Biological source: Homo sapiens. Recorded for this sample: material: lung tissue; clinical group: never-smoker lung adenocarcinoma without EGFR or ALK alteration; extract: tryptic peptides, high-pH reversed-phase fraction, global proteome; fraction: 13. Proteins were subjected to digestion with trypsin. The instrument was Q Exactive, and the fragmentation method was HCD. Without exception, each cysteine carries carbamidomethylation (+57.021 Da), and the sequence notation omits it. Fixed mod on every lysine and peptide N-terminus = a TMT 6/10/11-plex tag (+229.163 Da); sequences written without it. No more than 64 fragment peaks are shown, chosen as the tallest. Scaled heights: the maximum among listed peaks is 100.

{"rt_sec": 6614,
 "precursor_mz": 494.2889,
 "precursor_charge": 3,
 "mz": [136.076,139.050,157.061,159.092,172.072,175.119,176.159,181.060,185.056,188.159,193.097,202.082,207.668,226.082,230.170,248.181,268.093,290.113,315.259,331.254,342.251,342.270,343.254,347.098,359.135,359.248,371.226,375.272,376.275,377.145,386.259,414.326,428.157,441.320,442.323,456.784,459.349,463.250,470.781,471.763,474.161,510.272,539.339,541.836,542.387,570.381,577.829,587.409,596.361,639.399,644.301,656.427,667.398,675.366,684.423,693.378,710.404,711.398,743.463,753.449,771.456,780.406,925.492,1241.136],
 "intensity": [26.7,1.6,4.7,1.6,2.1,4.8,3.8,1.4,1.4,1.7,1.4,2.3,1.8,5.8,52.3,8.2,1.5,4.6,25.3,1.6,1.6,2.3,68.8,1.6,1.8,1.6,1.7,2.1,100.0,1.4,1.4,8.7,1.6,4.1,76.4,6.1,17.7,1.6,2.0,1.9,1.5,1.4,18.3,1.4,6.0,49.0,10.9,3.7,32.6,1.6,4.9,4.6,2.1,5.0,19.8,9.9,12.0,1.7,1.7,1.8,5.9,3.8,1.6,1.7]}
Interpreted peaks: 376.275 is y1 | 442.323 is b2 | 343.254 is b1 | 230.170 is intact tag | 570.381 is b3 | 596.361 is y3 | 136.076 is imm(Y) | 315.259 is a1 | 684.423 is b4 | 539.339 is y2 | 710.404 is y4 | 693.378 is y4-NH3 | 414.326 is a2 | 542.387 is a3 | 771.456 is b5 | 656.427 is a4 | 780.406 is y5-NH3 | 202.082 is NS internal | 667.398 is b4-NH3 | 172.072 is NG internal | 753.449 is b5-H2O | 743.463 is a5 | 925.492 is b7-NH3 | 359.248 is y1-NH3
Peptide: IVQNSNGYK
How sure: 99%
Other possibilities: none
PTMs: only the fixed ones; Calculated monoisotopic mass: 1479.8451 Da; Mass error: -0.2 ppm; Cleavages seen: 8 of 8; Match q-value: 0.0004; Source protein: UDP-glucose 6-dehydrogenase (UGDH, O60701); Location: 116-124; Organism: Homo sapiens; Stretches of unproven order: none